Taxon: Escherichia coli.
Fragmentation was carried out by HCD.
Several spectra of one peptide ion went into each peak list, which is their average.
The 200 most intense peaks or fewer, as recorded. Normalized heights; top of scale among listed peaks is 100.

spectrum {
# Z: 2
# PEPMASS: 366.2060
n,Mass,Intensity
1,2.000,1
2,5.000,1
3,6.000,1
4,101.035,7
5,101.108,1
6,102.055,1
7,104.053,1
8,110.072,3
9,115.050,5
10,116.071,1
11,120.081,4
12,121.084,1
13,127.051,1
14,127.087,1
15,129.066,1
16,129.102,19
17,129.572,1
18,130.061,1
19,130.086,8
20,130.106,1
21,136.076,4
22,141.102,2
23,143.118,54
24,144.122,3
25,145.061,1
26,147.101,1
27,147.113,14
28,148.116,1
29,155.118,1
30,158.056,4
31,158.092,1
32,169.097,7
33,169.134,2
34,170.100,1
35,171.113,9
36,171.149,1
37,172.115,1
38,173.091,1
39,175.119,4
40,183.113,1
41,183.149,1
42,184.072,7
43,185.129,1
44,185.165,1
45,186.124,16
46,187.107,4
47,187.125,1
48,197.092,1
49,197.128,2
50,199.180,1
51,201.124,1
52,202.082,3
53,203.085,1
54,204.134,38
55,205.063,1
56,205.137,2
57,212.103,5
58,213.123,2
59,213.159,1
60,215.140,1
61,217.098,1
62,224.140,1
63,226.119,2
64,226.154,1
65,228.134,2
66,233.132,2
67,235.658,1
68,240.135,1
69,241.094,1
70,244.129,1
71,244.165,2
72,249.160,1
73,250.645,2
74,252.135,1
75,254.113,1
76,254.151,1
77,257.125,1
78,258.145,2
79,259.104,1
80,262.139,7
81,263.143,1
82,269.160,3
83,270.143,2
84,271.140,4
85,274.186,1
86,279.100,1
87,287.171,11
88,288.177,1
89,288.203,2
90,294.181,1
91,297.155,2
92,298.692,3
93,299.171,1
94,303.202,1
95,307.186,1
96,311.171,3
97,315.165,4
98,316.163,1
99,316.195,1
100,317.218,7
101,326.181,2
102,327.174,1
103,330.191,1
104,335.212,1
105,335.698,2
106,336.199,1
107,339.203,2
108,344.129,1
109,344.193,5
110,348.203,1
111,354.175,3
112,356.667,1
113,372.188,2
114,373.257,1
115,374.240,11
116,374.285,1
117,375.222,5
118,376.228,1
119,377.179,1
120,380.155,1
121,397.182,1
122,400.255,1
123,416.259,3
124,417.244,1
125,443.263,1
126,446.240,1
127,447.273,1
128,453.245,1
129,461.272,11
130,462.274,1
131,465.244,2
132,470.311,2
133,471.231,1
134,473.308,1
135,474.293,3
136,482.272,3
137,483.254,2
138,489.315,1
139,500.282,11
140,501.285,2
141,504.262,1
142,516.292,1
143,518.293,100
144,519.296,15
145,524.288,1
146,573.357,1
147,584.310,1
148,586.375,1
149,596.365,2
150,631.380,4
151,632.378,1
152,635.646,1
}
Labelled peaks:
- y1, 147.113
- y2, 204.134
- y3, 317.218
- y4, 374.240
- y5, 461.272
- y6, 518.293
- y7, 631.380
- y7 2+, 316.195
- b1, 101.035
- b3, 271.140
- y1-H2O, 129.102
- y1-NH3, 130.086
- y2-NH3, 187.107
- y5-H2O, 443.263
- y6-H2O, 500.282
- y6-H2O 2+, 250.645
- y7-H2O 2+, 307.186
- b5-H2O, 397.182
- a2, 186.124
- int GS-H2O, 127.051
- int IG-CO, 143.118
- int GS, 145.061
- int IG, 171.113
- int GSG-H2O, 184.072
- int GSG, 202.082
- int GLG, 228.134
- int IGS-H2O, 240.135
- int IGS, 258.145
- int IGSG, 315.165
- immonium K, 101.108
- int IG-CO iso1, 144.122
- y1 iso1, 148.116
- int IG iso1, 172.115
- a2 iso1, 187.125
- int GSG iso1, 203.085
- y2 iso1, 205.137
- y5 iso1, 462.274
- y6-H2O iso1, 501.285
- y6 iso1, 519.296
- y7 iso1, 632.378
ID: (carb)-GIGSGLGK (prob. 0.99)
Modifications: carbamylation on the N-terminus; Theoretical neutral mass: 730.3974 Da; Share of listed intensity explained: 69%; Cleavages seen: 7 of 7; Taxon: Escherichia coli